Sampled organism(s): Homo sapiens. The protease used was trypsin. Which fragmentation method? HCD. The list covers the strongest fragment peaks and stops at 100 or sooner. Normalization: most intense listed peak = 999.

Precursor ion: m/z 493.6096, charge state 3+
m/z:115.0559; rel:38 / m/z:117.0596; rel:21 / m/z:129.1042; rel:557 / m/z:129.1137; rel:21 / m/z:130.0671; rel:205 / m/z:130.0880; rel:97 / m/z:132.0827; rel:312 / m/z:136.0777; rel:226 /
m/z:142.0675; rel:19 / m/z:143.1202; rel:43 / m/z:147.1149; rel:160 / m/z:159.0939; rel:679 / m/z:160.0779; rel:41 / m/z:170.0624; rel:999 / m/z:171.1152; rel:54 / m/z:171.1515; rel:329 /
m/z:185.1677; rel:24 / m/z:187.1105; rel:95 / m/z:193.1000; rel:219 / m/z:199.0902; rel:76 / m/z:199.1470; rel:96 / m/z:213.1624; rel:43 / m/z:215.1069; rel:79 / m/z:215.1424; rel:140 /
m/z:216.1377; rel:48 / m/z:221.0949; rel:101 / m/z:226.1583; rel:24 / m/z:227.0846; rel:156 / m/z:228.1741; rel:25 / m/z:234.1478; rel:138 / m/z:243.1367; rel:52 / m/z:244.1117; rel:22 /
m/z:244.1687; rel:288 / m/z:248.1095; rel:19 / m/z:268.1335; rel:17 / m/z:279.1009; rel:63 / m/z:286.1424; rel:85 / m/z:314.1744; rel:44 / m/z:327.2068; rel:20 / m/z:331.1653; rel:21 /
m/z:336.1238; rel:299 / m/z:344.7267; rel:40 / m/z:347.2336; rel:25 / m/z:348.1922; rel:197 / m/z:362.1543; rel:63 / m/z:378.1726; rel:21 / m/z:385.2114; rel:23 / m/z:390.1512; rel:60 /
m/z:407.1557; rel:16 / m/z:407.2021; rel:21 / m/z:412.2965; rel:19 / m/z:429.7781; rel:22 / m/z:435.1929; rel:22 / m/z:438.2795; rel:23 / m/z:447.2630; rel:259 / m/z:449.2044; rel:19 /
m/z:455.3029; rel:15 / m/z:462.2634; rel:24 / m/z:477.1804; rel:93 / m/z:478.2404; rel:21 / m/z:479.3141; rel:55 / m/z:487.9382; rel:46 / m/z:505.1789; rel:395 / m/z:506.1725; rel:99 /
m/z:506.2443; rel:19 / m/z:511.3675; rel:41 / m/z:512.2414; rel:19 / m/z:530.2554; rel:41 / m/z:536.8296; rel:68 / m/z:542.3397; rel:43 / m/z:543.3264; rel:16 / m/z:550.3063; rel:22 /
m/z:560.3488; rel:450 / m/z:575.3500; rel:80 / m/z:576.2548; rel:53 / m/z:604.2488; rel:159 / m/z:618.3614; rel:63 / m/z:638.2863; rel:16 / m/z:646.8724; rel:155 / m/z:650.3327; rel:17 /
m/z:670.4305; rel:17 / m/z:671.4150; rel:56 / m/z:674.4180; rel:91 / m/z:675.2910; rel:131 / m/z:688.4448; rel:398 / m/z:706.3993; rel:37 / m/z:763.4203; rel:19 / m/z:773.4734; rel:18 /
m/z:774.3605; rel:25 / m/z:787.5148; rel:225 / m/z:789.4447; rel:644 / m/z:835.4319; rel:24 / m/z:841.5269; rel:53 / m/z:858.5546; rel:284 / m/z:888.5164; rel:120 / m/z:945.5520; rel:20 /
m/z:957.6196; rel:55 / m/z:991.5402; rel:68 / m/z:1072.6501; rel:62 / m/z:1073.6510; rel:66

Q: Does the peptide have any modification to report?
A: Nope.

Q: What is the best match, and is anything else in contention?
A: WGYDVAVKIVNSK
Probability correct: 0.99

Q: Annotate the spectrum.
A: 147.1149 is y1 +K, 234.1478 is y2 +S, 348.1922 is y3 +N, 447.2630 is y4 +V, 560.3488 is y5 +I, 688.4448 is y6 +K, 344.7267 is y6++, 787.5148 is y7 +V, 858.5546 is y8 +A, 429.7781 is y8++, 957.6196 is y9 +V, 479.3141 is y9++, 1072.6501 is y10 +D, 536.8296 is y10++, 618.3614 is y11++ +Y, 646.8724 is y12++ +G, 244.1117 is b2 +WG, 129.1042 is y1-H2O, 130.0880 is y1-NH3, 216.1377 is y2-H2O, 331.1653 is y3-NH3, 542.3397 is y5-H2O, 543.3264 is y5-NH3, 670.4305 is y6-H2O, 671.4150 is y6-NH3, 841.5269 is y8-NH3, 487.9382 is precursor-NH3+++, 286.1424 is internal DVA, 327.2068 is internal IVN, 336.1238 is internal GYD, 378.1726 is internal YDV, 385.2114 is internal DVAV, 412.2965 is internal AVKI, 435.1929 is internal GYDV, 455.3029 is internal KIVN, 136.0777 is Imm-Y, 159.0939 is Imm-W, 1073.6510 is y10 isotope

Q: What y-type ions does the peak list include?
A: y1, y2, y3, y4, y5, y6, y7, y8, y9, y10, y11 and y12.